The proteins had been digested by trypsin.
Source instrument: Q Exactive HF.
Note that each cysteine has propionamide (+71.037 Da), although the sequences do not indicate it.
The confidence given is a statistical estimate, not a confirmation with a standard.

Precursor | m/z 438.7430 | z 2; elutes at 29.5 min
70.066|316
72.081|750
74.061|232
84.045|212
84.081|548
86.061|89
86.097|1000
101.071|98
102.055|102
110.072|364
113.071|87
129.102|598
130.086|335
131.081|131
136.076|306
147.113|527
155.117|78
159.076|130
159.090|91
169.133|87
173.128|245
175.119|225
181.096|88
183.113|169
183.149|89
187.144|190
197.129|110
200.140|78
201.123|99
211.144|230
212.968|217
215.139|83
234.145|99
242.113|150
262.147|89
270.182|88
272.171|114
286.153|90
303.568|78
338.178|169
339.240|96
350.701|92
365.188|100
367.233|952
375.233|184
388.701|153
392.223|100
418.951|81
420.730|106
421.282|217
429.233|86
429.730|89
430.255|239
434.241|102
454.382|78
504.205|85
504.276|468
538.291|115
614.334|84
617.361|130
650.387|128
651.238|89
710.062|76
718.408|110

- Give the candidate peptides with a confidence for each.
  GTTLELSR
Confidence: 0.99

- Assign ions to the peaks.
  immonium L/I 86.097; y4 504.276; immonium T 74.061; y1 175.119; immonium E-H2O 84.045; y3 375.233; b3-H2O 242.113; a2 131.081; y5 617.361; b2 159.076; y6 718.408; immonium E 102.055; y6-H2O^2+ 350.701

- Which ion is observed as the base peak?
  The ion observed at m/z 86.097 is immonium L/I. It represents the immonium ion of leucine or isoleucine.

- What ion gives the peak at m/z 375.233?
  m/z 375.233 is assigned as y3, that is, the last 3 residues (LSR), charge 1+.